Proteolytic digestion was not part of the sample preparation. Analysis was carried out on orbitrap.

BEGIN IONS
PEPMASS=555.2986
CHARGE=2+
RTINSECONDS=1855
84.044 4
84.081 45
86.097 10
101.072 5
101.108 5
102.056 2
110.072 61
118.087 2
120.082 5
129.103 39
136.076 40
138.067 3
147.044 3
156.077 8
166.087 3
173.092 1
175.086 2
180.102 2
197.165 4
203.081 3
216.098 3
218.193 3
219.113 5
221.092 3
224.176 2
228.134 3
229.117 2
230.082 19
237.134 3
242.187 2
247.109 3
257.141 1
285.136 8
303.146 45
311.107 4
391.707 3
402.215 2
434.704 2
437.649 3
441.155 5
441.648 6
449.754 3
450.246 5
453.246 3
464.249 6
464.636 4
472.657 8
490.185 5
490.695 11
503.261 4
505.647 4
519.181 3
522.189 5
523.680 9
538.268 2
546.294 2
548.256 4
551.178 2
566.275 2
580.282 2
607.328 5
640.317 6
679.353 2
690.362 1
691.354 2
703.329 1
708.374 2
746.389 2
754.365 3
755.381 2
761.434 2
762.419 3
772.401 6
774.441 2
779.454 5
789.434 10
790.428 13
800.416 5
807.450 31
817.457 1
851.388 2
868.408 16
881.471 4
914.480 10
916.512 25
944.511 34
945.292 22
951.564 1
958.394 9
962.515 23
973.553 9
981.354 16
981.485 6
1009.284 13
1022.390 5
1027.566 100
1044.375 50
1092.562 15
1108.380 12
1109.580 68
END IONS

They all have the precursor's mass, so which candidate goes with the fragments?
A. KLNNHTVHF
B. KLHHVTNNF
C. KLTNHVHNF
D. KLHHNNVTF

A, i.e. KLNNHTVHF. Matched ions (b and y): 14 for A, 6 for B, 6 for C and 6 for D.

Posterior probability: 99%
Peak identities:
166.087: y1 +F
303.146: y2 +H
402.215: y3 +V
503.261: y4 +T
640.317: y5 +H
754.365: y6 +N
868.408: y7 +N
434.704: y7++
981.485: y8 +L
242.187: b2 +KL
607.328: b5 +NNH
708.374: b6 +T
807.450: b7 +V
944.511: b8 +H
285.136: y2-H2O
851.388: y7-NH3
224.176: b2-H2O
453.246: b4-NH3
690.362: b6-H2O
691.354: b6-NH3
789.434: b7-H2O
790.428: b7-NH3
464.249: b8-NH3++
101.108: a1
779.454: a7
916.512: a8
546.294: precursor-H2O++
84.081: imm(K-NH3)
86.097: imm(L/I)
110.072: imm(H)
120.082: imm(F)